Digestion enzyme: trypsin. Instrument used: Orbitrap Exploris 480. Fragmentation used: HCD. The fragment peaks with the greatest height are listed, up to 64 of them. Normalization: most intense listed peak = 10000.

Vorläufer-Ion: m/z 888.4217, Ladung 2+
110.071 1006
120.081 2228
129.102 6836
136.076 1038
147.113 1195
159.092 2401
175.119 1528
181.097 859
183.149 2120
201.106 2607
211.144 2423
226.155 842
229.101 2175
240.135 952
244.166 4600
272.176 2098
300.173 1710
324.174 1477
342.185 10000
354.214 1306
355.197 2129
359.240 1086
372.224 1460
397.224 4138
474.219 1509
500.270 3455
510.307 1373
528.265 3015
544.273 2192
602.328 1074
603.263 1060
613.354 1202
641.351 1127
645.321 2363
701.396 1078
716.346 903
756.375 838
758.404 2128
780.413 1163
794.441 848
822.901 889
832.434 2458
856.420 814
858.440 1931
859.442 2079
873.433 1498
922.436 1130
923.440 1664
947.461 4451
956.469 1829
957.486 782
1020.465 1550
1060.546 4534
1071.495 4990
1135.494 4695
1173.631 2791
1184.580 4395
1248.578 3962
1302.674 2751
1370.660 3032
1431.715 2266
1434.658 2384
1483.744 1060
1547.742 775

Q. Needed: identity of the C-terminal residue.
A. Lysine [K].

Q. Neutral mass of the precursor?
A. 1774.829 Da, from (m/z − 1.00728) × 2.

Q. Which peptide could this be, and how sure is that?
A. MPLWIDM(ox)DLTGDQPK
Reliability: firm

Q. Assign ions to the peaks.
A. y1-H2O 129.102; y1 147.113; W immonium 159.092; a2 201.106; y2-H2O 226.155; b2 229.101; y2 244.166; b3-H2O 324.174; b3 342.185; y3-H2O 354.214; y3-NH3 355.197; y3 372.224; internal PLW 397.224; a4 500.270; internal PLWI 510.307; b4 528.265; y5 544.273; a5 613.354; b5 641.351; y6 645.321; b6 756.375; y7 758.404; y14²⁺ 822.901; p-CH4SO²⁺ 856.420; y8 873.433; y9-CH4SO 956.469; y9 1020.465; y10-CH4SO 1071.495; y10 1135.494; y11-CH4SO 1184.580; y11 1248.578; y12-CH4SO 1370.660; y12 1434.658; y13-CH4SO 1483.744; y13 1547.742

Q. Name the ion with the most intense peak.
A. m/z 342.185 is identified as b3, representing the first 3 residues (MPL), charge 1+.

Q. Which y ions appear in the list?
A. y1, y2, y3, y5, y6, y7, y8, y9, y10, y11, y12, y13 and y14.

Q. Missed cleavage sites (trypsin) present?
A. No missed sites.

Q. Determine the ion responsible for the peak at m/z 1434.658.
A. You are looking at y12 at m/z 1434.658, which corresponds to the last 12 residues (WIDMDLTGDQPK), charge 1+.